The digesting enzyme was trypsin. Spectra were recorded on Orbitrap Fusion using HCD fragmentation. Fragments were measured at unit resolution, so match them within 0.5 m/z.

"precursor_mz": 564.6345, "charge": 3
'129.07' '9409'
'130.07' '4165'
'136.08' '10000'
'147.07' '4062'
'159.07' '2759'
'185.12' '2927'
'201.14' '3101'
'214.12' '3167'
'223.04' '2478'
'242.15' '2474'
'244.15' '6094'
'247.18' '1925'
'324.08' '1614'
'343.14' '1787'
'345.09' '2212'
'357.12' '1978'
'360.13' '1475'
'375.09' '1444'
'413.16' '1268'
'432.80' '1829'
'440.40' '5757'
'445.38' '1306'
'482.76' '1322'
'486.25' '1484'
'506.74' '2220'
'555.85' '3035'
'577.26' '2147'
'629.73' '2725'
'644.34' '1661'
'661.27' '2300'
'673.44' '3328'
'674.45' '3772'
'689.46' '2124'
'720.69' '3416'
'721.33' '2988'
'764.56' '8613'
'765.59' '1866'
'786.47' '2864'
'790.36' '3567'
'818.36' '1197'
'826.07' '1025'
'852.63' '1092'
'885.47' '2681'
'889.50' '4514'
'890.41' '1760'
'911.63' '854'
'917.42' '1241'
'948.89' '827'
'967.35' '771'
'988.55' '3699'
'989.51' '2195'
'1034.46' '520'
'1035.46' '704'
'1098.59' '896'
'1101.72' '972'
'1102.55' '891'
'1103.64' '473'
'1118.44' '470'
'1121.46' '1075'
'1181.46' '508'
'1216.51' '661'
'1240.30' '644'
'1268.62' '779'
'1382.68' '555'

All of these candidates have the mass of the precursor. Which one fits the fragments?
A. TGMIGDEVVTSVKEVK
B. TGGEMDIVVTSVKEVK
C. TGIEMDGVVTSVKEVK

B, that is, TGGEMDIVVTSVKEVK. A count of matched b and y ions gives 9 for A, 12 for B and 9 for C.

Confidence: 0.99
Identified fragments: 129.07 (y1-H2O), 147.07 (y1), 159.07 (b2), 345.09 (b4), 357.12 (y3-H2O), 375.09 (y3), 445.38 (y8++), 674.45 (y12++), 689.46 (y6), 764.56 (b15-H2O++), 790.36 (y7), 889.50 (y8), 890.41 (y8 13C), 988.55 (y9), 989.51 (y9 13C), 1101.72 (y10), 1216.51 (y11)